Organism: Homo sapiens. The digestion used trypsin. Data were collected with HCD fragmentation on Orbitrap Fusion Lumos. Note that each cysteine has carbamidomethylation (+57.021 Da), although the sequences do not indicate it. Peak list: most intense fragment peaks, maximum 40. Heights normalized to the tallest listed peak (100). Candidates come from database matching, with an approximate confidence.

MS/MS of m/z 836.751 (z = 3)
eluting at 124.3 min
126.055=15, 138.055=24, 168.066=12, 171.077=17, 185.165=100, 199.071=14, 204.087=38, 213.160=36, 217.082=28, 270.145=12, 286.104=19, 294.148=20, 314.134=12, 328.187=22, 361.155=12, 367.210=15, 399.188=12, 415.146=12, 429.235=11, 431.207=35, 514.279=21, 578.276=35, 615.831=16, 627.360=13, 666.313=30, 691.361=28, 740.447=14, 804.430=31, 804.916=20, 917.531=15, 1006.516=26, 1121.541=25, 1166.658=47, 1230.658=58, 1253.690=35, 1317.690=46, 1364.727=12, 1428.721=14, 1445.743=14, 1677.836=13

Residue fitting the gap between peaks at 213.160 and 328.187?
Between the peaks lies a gap of 115.027, matching aspartate (D), for which the residue mass is 115.027.

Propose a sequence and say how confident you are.
VLDTSESVTMQSPTDILLFHM[+15.9949]K
Match probability: 0.99

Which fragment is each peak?
| m/z | ion |
|---|---|
| 294.148 | y2 |
| 431.207 | y3 |
| 578.276 | y4 |
| 691.361 | y5 |
| 917.531 | y7 |
| 1230.658 | y10 |
| 615.831 | y10++ |
| 1317.690 | y11 |
| 1445.743 | y12 |
| 1677.836 | y14 |
| 213.160 | b2 |
| 328.187 | b3 |
| 429.235 | b4 |
| 367.210 | y3-CH4SO |
| 514.279 | y4-CH4SO |
| 627.360 | y5-CH4SO |
| 740.447 | y6-CH4SO |
| 1166.658 | y10-CH4SO |
| 1253.690 | y11-CH4SO |
| 1428.721 | y12-NH3 |
| 185.165 | a2 |
| 199.071 | int DT-H2O |
| 217.082 | int DT |
| 314.134 | int PTD |
| 361.155 | int TMQ |

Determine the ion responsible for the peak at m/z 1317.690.
Identity of m/z 1317.690: y11 - the last 11 residues (SPTDILLFHMK), charge 1+.

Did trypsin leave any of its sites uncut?
Zero missed sites.